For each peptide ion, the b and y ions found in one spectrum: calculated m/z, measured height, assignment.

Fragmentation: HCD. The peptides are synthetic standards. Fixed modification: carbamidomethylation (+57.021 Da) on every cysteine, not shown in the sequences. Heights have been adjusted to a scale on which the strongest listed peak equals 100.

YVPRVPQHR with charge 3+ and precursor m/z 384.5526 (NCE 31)
175.119  12 = y1; 263.139  2 = b2; 312.178  2 = y2; 396.733  2 = y6(2+); 445.259  100 = y7(2+);
494.794  5 = y8(2+); 537.289  10 = y4; 636.358  7 = y5

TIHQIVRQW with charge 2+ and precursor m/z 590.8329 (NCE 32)
205.097  4 = y1; 215.139  3 = b2; 333.156  2 = y2; 352.198  24 = b3; 424.759  3 = b7(2+);
480.257  8 = b4; 483.767  100 = y7(2+); 488.788  2 = b8(2+); 489.257  10 = y3; 540.309  4 = y8(2+);
588.325  21 = y4; 593.341  4 = b5; 692.409  1 = b6; 701.409  45 = y5; 829.468  71 = y6;
848.510  3 = b7; 966.527  31 = y7

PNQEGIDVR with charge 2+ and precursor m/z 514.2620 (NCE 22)
212.103  33 = b2; 274.187  100 = y2; 340.162  22 = b3; 389.214  11 = y3; 469.204  11 = b4;
559.320  33 = y5; 688.362  22 = y6; 754.337  67 = b7; 816.421  33 = y7; 930.464  22 = y8

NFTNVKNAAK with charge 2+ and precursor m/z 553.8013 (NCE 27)
147.113  70 = y1; 218.150  20 = y2; 262.119  40 = b2; 363.166  30 = b3; 403.230  20 = y4;
423.246  40 = y8(2+); 496.780  70 = y9(2+); 531.325  40 = y5; 576.278  20 = b5; 630.393  20 = y6;
744.436  60 = y7; 845.484  100 = y8; 889.453  20 = b8; 960.490  30 = b9

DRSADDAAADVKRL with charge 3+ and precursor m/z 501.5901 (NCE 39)
132.102  7 = y1; 258.187  15 = y4(2+); 272.135  4 = b2; 273.119  2 = b5(2+); 288.203  9 = y2;
315.700  9 = y5(2+); 330.633  7 = b6(2+); 351.219  9 = y6(2+); 359.167  2 = b3; 366.151  4 = b7(2+);
386.737  4 = y7(2+); 416.298  26 = y3; 430.204  8 = b4; 515.366  38 = y4; 545.231  28 = b5;
630.393  41 = y5; 660.258  100 = b6; 701.430  37 = y6; 731.295  44 = b7; 772.468  15 = y7;
802.333  17 = b8; 843.505  2 = y8; 873.370  1 = b9; 988.397  4 = b10

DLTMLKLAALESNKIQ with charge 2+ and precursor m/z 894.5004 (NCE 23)
147.076  25 = y1; 229.118  6 = b2; 260.160  13 = y2; 330.166  10 = b3; 388.255  4 = y3;
461.206  6 = b4; 574.291  10 = b5; 589.330  8 = y5; 607.859  2 = y11(2+); 718.373  6 = y6;
729.921  2 = y13(2+); 764.924  13 = b14(2+); 815.470  12 = b7; 821.466  100 = b15(2+); 831.457  8 = y7;
836.987  7 = y15(2+); 902.494  10 = y8; 957.544  10 = b9; 973.531  10 = y9; 1070.628  10 = b10;
1086.615  8 = y10; 1199.670  10 = b11; 1214.710  5 = y11

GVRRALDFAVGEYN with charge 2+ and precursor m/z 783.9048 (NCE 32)
133.061  14 = y1; 157.097  2 = b2; 296.124  37 = y2; 313.198  4 = b3; 384.727  100 = b7(2+);
425.167  2 = y3; 458.262  9 = b8(2+); 469.299  5 = b4; 482.188  5 = y4; 493.780  26 = b9(2+);
540.336  1 = b5; 543.314  21 = b10(2+); 571.825  15 = b11(2+); 581.257  10 = y5; 636.346  100 = b12(2+);
652.294  2 = y6; 653.421  4 = b6; 705.860  1 = y12(2+); 717.878  33 = b13(2+); 755.394  1 = y13(2+);
768.448  61 = b7; 799.362  16 = y7; 915.516  2 = b8; 986.553  3 = b9; 1085.621  2 = b10;
1142.643  2 = b11; 1271.686  3 = b12

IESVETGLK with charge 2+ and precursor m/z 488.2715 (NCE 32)
147.113  7 = y1; 243.134  37 = b2; 260.197  4 = y2; 317.218  9 = y3; 330.166  4 = b3;
418.266  18 = y4; 547.309  14 = y5; 646.377  8 = y6; 733.409  100 = y7; 862.452  46 = y8

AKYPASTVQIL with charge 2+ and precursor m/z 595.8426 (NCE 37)
132.102  97 = y1; 200.139  68 = b2; 245.186  91 = y2; 363.203  55 = b3; 460.255  9 = b4;
531.293  23 = b5; 618.325  21 = b6; 719.372  92 = b7; 818.441  65 = b8; 946.499  100 = b9